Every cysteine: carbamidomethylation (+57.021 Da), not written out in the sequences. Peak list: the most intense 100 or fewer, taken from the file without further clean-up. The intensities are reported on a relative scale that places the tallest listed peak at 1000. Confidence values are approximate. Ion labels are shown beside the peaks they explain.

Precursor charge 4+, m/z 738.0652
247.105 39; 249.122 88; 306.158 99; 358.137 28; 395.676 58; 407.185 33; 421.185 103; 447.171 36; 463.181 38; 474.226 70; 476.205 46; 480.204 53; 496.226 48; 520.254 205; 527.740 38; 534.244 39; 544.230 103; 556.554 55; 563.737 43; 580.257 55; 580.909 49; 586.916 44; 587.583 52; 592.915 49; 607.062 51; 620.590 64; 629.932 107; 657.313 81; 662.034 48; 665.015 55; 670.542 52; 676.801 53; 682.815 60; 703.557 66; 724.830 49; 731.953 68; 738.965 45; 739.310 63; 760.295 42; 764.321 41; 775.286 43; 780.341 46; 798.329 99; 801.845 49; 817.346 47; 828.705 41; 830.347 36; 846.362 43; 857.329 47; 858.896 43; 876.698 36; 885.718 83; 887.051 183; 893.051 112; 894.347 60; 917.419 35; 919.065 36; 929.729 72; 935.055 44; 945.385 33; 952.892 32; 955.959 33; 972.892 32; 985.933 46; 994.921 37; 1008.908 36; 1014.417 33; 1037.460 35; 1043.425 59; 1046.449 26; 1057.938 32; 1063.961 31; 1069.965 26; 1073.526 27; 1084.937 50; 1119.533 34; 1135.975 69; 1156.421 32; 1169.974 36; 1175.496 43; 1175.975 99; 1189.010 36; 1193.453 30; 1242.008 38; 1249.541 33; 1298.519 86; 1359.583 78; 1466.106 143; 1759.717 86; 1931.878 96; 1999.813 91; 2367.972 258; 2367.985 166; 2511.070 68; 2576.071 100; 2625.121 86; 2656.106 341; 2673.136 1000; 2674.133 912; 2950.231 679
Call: unidentified

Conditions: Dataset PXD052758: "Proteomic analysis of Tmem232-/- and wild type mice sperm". Species: Mus musculus. Enzyme used for proteolysis: trypsin. Spectra from timsTOF Pro. The peak lists were processed by MaxQuant, which moves fragments of known charge to their 1+ m/z.